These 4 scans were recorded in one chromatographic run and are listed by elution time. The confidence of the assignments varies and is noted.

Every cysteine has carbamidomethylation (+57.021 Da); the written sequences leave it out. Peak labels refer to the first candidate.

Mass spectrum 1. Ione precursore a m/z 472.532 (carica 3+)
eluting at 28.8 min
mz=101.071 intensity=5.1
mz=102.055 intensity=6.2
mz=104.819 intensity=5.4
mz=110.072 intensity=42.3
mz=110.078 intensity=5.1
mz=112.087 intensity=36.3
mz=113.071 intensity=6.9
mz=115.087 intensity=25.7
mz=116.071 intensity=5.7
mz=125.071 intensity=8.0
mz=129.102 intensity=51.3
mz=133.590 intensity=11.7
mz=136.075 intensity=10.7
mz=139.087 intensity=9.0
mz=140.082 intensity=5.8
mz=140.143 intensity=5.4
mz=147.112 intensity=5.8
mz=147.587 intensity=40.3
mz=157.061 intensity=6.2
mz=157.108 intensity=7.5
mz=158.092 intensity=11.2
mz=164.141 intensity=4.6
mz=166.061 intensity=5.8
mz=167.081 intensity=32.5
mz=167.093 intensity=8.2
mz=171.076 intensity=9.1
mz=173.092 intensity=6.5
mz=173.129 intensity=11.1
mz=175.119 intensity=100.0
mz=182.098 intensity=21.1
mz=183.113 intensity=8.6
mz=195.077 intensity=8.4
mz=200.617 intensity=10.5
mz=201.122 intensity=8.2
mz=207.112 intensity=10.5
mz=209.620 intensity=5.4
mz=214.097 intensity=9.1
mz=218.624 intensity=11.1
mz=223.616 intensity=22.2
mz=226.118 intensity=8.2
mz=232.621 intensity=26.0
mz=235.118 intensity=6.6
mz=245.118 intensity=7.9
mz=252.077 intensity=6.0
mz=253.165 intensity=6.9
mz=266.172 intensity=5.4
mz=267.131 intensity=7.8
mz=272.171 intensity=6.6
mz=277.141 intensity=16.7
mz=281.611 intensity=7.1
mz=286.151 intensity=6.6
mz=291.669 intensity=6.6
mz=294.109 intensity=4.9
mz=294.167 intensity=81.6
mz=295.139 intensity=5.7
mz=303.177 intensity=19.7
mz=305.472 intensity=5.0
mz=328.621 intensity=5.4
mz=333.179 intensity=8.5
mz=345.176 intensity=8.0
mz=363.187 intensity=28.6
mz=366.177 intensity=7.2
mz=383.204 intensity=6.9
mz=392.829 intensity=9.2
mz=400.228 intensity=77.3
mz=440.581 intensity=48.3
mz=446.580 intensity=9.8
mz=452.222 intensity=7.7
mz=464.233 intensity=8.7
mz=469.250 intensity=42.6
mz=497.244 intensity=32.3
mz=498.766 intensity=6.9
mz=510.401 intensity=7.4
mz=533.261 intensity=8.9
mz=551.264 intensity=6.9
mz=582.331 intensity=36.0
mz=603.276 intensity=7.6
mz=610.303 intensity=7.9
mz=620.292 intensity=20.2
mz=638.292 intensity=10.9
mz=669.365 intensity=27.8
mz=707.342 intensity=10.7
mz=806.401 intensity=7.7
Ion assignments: 175.119 is y1 +R | 303.177 is y2 +Q | 400.228 is y3 +P | 200.617 is y3²⁺ | 294.167 is b2 +RH | 147.587 is b2²⁺ | 281.611 is b4²⁺ +S(ph)T | 157.108 is y1-H2O | 158.092 is y1-NH3 | 286.151 is y2-NH3 | 383.204 is y3-NH3 | 469.250 is y4-H3PO4 | 582.331 is y5-H3PO4 | 291.669 is y5-H3PO4²⁺ | 669.365 is y6-H3PO4 | 277.141 is b2-NH3 | 363.187 is b3-H3PO4 | 182.098 is b3-H3PO4²⁺ | 464.233 is b4-H3PO4 | 232.621 is b4-H3PO4²⁺ | 551.264 is b5-H3PO4 | 638.292 is b6-H3PO4 | 266.172 is a2 | 173.129 is SL-CO internal | 183.113 is SL-H2O internal | 201.122 is SL internal | 226.118 is PQ internal | 101.071 is imm(Q) | 110.072 is imm(H) | 112.087 is imm(R-NH3)
Candidate sequences:
  RHS(ph)TSSLS(ph)PQR - fairly high

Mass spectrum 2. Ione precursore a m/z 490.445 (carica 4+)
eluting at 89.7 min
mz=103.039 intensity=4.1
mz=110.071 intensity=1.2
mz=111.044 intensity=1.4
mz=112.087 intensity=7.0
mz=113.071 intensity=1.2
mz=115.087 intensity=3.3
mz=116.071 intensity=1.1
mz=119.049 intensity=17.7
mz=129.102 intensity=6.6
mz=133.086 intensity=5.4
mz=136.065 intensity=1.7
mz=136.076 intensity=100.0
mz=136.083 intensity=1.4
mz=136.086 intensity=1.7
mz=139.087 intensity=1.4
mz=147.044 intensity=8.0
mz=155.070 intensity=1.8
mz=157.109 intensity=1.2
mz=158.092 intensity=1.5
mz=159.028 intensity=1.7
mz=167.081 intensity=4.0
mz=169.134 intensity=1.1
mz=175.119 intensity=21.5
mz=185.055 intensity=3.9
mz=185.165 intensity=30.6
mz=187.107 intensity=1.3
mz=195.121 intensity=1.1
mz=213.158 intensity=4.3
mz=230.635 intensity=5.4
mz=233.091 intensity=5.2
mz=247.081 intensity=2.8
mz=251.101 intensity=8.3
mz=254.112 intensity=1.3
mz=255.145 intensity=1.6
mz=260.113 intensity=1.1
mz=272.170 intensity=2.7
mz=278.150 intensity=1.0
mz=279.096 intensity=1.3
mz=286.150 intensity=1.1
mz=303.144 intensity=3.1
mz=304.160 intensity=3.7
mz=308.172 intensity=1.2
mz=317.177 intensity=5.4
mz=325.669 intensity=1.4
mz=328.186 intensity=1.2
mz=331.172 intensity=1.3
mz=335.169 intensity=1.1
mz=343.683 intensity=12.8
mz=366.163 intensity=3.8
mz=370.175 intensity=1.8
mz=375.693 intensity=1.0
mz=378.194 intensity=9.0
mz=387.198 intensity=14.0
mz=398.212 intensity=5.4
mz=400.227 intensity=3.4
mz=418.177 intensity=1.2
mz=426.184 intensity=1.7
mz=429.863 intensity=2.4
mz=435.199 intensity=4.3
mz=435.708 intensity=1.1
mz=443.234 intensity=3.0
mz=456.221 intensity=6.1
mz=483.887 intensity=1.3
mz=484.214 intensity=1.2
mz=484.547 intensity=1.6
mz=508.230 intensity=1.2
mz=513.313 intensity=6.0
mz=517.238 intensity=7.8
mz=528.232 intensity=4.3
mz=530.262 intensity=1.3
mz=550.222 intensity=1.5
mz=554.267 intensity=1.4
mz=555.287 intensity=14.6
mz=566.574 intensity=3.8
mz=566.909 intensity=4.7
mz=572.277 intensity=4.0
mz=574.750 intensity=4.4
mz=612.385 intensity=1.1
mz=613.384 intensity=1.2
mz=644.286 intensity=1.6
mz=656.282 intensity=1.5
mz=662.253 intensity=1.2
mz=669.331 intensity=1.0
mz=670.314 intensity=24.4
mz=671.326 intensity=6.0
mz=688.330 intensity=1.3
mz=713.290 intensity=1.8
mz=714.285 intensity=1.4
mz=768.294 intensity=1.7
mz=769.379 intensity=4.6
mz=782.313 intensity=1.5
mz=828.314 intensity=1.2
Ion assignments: 175.119 is y1 +R | 304.160 is y2 +E | 230.635 is y3²⁺ +R | 343.683 is y5²⁺ +PE | 279.096 is b2 +YD | 713.290 is b5 +DYR | 828.314 is b6 +D | 157.109 is y1-H2O | 158.092 is y1-NH3 | 286.150 is y2-H2O | 443.234 is y3-NH3 | 572.277 is y4-NH3 | 669.331 is y5-NH3 | 335.169 is y5-NH3²⁺ | 378.194 is y6-H3PO4²⁺ | 418.177 is y6-H2O²⁺ | 435.708 is y7-H3PO4²⁺ | 517.238 is y8-H3PO4²⁺ | 574.750 is y9-H3PO4²⁺ | 251.101 is a2 | 435.199 is DYR internal | 550.222 is DDYR internal | 112.087 is imm(R-NH3) | 136.076 is imm(Y)
Candidate sequences:
  YDDYRDYDS(ph)PERER - high

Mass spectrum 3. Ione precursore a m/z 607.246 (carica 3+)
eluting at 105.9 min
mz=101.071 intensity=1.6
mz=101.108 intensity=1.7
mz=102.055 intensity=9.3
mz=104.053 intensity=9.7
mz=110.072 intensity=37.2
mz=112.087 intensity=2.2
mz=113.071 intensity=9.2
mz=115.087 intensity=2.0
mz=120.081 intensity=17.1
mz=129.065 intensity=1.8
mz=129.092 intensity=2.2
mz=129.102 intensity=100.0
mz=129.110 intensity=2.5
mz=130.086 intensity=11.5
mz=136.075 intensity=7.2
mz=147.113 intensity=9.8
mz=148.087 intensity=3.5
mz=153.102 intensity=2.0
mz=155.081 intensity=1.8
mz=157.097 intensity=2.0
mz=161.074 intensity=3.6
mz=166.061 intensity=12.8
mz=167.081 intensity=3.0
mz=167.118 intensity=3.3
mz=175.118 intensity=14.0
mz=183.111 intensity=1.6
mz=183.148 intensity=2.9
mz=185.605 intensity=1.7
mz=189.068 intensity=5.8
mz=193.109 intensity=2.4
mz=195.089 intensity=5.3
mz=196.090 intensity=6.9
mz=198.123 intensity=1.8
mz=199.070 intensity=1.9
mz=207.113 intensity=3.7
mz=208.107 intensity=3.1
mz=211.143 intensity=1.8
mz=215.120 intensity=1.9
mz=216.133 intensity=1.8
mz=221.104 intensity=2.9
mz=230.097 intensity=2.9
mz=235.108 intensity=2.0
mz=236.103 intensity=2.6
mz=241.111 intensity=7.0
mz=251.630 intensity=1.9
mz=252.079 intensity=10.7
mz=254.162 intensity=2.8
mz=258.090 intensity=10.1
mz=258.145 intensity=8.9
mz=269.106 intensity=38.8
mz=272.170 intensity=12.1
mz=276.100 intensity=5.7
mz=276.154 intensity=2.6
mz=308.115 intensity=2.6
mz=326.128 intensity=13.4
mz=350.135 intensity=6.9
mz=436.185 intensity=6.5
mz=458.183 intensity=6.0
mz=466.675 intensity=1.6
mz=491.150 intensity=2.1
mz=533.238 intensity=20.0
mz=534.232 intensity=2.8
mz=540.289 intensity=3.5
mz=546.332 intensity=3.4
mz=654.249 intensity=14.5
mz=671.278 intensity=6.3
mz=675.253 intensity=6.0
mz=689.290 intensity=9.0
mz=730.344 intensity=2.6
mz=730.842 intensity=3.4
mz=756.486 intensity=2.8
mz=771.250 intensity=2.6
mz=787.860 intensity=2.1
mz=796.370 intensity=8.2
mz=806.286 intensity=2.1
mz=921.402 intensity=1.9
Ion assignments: 147.113 is y1 +K | 276.154 is y2 +E | 436.185 is y3 +C | 533.238 is y4 +P | 458.183 is y7²⁺ +KSS(ph) | 269.106 is b2 +MH | 326.128 is b3 +G | 129.102 is y1-H2O | 130.086 is y1-NH3 | 258.145 is y2-H2O | 689.290 is y6-H3PO4 | 308.115 is b3-H2O | 241.111 is a2 | 258.090 is GMS-H2O internal | 276.100 is GMS internal | 350.135 is SFD internal | 101.108 is imm(K) | 102.055 is imm(E) | 104.053 is imm(M) | 110.072 is imm(H) | 120.081 is imm(F)
Candidate sequences:
  MHGMSFDVKSS(ph)PCEK - medium
  MHGMSFDVKS(ph)SPCEK - very low

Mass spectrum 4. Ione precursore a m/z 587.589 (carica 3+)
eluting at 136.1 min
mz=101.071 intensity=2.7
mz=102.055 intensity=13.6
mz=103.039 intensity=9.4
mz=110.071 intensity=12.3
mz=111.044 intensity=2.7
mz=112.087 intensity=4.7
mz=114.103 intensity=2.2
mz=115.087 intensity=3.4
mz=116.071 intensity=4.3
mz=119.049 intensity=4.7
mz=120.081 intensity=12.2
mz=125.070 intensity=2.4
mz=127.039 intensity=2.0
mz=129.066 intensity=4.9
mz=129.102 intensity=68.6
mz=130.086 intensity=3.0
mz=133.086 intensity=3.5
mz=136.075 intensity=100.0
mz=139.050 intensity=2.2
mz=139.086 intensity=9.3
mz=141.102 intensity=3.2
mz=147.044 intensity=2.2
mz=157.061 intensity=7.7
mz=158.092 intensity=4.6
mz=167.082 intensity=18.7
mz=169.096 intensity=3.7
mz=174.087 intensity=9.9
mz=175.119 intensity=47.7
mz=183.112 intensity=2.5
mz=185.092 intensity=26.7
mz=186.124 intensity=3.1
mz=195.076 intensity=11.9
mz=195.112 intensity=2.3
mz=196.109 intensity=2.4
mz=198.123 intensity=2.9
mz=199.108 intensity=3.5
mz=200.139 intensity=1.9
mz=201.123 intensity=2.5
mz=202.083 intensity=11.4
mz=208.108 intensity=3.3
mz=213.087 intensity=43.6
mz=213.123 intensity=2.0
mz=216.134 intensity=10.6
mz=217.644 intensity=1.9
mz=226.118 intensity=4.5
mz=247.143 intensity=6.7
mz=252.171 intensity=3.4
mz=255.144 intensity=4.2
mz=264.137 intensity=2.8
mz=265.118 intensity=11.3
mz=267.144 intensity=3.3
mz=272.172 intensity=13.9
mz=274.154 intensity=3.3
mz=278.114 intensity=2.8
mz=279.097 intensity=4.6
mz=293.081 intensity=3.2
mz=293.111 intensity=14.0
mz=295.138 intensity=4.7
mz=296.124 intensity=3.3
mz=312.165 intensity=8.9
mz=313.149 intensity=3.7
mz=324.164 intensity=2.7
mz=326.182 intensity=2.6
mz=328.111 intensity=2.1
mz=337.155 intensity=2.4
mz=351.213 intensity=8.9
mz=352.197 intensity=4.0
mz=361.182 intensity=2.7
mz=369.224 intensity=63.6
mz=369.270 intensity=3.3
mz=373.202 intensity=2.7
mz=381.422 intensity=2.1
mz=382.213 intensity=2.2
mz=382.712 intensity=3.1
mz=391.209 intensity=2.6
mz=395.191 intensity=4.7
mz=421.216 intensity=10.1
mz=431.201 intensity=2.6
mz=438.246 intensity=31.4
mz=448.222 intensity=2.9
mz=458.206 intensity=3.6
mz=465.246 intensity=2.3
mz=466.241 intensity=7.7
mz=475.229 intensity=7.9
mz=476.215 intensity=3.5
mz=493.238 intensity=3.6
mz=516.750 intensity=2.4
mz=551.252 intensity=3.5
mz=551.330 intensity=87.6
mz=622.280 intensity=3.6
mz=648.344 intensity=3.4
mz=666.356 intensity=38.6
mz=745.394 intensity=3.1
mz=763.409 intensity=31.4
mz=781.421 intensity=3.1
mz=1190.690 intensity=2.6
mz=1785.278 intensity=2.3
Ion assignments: 175.119 is y1 +R | 272.172 is y2 +P | 369.224 is y3 +P | 431.201 is y7²⁺ | 202.083 is b2 +NS | 493.238 is b4 +KY | 622.280 is b5 +E | 158.092 is y1-NH3 | 255.144 is y2-NH3 | 351.213 is y3-H2O | 352.197 is y3-NH3 | 438.246 is y4-H3PO4 | 551.330 is y5-H3PO4 | 666.356 is y6-H3PO4 | 763.409 is y7-H3PO4 | 382.213 is y7-H3PO4²⁺ | 312.165 is b3-H2O | 313.149 is b3-NH3 | 475.229 is b4-H2O | 476.215 is b4-NH3 | 174.087 is a2 | 465.246 is a4 | 185.092 is DP-CO internal | 195.112 is PP internal | 198.123 is SK-H2O internal | 213.087 is DP internal | 216.134 is SK internal | 265.118 is YE-CO internal | 279.097 is YD internal | 293.111 is YE internal | 102.055 is imm(E) | 112.087 is imm(R-NH3) | 136.075 is imm(Y)
Candidate sequences:
  NSKYEYDPDIS(ph)PPR - high

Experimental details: Species of origin: Homo sapiens. Conditions of this sample: health: multiple myeloma; strain: MM.1S; extract: phosphopeptide enrichment (Fe3+-IMAC). Digest: trypsin. Instrument = Q Exactive Plus; fragmentation = HCD.